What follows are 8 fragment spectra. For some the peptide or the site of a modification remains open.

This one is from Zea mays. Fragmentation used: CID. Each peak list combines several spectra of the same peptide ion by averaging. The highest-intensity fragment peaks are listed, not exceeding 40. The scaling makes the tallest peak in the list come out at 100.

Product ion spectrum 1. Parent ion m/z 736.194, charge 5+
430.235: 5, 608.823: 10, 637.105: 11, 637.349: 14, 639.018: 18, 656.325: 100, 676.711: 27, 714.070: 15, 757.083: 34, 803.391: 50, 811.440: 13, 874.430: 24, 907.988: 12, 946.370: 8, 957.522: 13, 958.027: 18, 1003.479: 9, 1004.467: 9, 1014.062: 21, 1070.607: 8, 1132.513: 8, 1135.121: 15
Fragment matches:
- y4+, 430.235
- y6+, 656.325
- b19+++, 714.070
- b20+++, 757.083
- y7+, 803.391
- b21+++, 811.440
- y8+, 874.430
- b16++, 907.988
- b17++, 957.522
- b17++ isotope, 958.027
- y9+, 1003.479
- y9+ isotope, 1004.467
- b18++, 1014.062
- b19++, 1070.607
- y10+, 1132.513
- b20++, 1135.121
Top hit: KIPVLLHDGRPVC(cam)ESLVILEYLEEAFPEASPR (prob. 90%)
Mods: carbamidomethylation on C13

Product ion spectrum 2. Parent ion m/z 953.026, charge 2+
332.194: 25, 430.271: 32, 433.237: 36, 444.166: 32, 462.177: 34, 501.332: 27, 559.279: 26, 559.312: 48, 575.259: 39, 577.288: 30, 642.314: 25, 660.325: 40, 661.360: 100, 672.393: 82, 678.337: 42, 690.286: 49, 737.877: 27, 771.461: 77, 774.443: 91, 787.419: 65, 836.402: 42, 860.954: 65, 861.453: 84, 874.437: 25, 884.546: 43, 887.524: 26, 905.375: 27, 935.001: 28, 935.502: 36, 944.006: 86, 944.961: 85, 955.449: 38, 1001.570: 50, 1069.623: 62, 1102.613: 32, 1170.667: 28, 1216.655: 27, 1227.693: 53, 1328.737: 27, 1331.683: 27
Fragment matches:
- b3+, 332.194
- y4+, 430.271
- b4+, 433.237
- b6-H2O+, 559.279
- y5+, 559.312
- b6+, 577.288
- b7-H2O+, 660.325
- y6+, 672.393
- b7+, 678.337
- y7+, 771.461
- y16++, 787.419
- b9+, 836.402
- y17++, 860.954
- y17++ isotope, 861.453
- y8+, 884.546
- p-H2O++, 944.006
- y10+, 1069.623
- y11+, 1170.667
- y12+, 1227.693
- y13+, 1328.737
Top hit: LAFTGSTGTGQIVLELAAR (prob. 99%)
Mods: none

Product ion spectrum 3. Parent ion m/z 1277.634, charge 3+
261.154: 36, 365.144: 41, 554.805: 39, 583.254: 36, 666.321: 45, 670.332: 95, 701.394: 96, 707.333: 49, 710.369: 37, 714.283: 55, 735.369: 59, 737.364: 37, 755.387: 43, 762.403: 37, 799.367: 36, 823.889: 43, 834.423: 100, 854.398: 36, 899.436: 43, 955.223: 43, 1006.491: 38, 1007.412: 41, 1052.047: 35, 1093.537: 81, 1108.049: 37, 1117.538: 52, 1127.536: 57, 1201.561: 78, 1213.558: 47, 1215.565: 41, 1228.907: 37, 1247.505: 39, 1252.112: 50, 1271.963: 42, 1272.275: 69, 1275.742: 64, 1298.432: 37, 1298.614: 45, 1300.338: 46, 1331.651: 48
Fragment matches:
- y2+, 261.154
- b10++, 554.805
- y12++, 666.321
- y13-NH3++, 707.333
- y15++, 823.889
- y7+, 834.423
- y10+, 1117.538
- b21-H2O++, 1127.536
- y11-NH3+, 1201.561
- p-NH3+++, 1271.963
- b24-NH3++, 1298.614
- y12+, 1331.651
Top hit: IGHFVEAQILEAVGVDYVDESEVLTPADDAHHINK (prob. 60%); something else (prob. 40%)

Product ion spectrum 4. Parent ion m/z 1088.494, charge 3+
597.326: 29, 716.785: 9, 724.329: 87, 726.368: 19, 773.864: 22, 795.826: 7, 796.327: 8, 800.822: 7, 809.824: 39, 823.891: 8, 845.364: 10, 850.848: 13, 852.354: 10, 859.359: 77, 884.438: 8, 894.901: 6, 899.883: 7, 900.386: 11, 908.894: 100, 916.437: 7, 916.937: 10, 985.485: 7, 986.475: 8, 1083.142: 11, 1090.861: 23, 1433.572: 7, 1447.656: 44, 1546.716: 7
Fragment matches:
- y5+, 597.326
- b12++, 716.785
- y13++, 724.329
- y6+, 726.368
- y14++, 773.864
- b13-H2O++, 800.822
- b13++, 809.824
- b14-NH3++, 850.848
- b14++, 859.359
- y8+, 884.438
- b15-H2O++, 899.883
- b15-NH3++, 900.386
- b15++, 908.894
- y16++, 916.437
- y16++ isotope, 916.937
- y9+, 985.485
- y9+ isotope, 986.475
- y13+, 1447.656
- y14+, 1546.716
Top hit: ILHMEDFNEDGMWVVPSDYTSAEPDPLR (prob. 90%)
Mods: none

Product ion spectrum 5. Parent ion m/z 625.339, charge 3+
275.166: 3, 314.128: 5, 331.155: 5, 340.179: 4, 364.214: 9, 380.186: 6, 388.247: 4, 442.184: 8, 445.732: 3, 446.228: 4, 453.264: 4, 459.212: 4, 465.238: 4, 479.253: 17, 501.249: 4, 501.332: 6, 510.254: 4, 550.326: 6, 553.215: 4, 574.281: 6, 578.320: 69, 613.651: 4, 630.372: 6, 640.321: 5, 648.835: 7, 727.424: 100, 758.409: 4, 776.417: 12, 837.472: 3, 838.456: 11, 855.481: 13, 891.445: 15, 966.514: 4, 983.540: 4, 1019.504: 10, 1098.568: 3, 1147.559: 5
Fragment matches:
- y2+, 275.166
- PTD internal, 314.128
- PEL internal, 340.179
- y6++, 364.214
- b3+, 380.186
- y3+, 388.247
- PTDQ internal, 442.184
- b8++, 446.228
- PELL internal, 453.264
- HEVV internal, 465.238
- b4+, 479.253
- b9-H2O++, 501.249
- y4+, 501.332
- b9++, 510.254
- a5+, 550.326
- b10++, 574.281
- b5+, 578.320
- y5+, 630.372
- y11-NH3++, 640.321
- y11++, 648.835
- y6+, 727.424
- b7-H2O+, 758.409
- b7+, 776.417
- y7-H2O+, 837.472
- y7-NH3+, 838.456
- y7+, 855.481
- b8+, 891.445
- y8-NH3+, 966.514
- y8+, 983.540
- b9+, 1019.504
- y9+, 1098.568
- b10+, 1147.559
Top hit: IHEVVPTDQQPELLQK (prob. 99%)
Mods: none

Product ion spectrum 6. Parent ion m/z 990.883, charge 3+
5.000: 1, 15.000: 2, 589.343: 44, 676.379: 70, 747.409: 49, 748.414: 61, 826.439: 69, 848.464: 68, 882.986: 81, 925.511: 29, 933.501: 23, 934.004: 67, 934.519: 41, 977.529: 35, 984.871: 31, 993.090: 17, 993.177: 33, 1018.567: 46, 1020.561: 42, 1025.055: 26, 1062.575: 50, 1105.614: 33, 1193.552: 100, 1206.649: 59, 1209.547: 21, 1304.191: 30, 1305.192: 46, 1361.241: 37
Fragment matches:
- y5+, 589.343
- y6+, 676.379
- y7+, 747.409
- b15++, 826.439
- y8+, 848.464
- b16++, 882.986
- b17++, 933.501
- p-H2O+++, 984.871
- y10+, 1018.567
- y11+, 1105.614
- y12+, 1206.649
- y25++, 1304.191
Top hit: HLLPVPRPDPEVVAMLTSGLTASISLEK (prob. 90%)
Mods: none

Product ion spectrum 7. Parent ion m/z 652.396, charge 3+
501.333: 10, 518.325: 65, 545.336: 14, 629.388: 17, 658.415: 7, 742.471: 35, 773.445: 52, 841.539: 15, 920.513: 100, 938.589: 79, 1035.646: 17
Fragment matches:
- y4+, 501.333
- y9++, 518.325
- b5+, 545.336
- y5+, 629.388
- b6+, 658.415
- y6+, 742.471
- b7+, 773.445
- y7+, 841.539
- b8+, 920.513
- y8+, 938.589
- y9+, 1035.646
Top hit: KGVLFIDFPPVLQLQLK (prob. 99%)
Mods: none

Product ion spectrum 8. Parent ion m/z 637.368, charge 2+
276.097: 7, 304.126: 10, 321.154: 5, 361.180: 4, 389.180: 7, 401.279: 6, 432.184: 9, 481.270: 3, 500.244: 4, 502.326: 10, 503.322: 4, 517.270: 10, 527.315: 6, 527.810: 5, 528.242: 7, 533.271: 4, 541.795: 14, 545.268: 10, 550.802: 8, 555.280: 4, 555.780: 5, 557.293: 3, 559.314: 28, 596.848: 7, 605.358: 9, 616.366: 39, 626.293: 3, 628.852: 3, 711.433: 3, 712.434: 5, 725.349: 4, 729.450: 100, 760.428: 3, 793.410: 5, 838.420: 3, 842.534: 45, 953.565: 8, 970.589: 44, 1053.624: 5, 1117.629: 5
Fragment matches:
- M(ox)Q internal, 276.097
- b3+, 304.126
- M(ox)QI internal, 389.180
- y3+, 401.279
- b4+, 432.184
- b5-CH4SO+, 481.270
- y4+, 502.326
- y4+ isotope, 503.322
- a5+, 517.270
- y9-CH4SO++, 527.315
- y9-CH4SO++ isotope, 527.810
- b5-NH3+, 528.242
- b5+, 545.268
- y9-NH3++, 550.802
- y9++, 559.314
- p-CH4SO++, 605.358
- y5+, 616.366
- p-NH3++, 628.852
- y6-H2O+, 711.433
- y6+, 729.450
- y7+, 842.534
- y8-NH3+, 953.565
- y8+, 970.589
- y9-CH4SO+, 1053.624
- y9+, 1117.629
Top hit: GVM(ox)QILNTIIR (prob. 99%)
Mods: oxidation on M3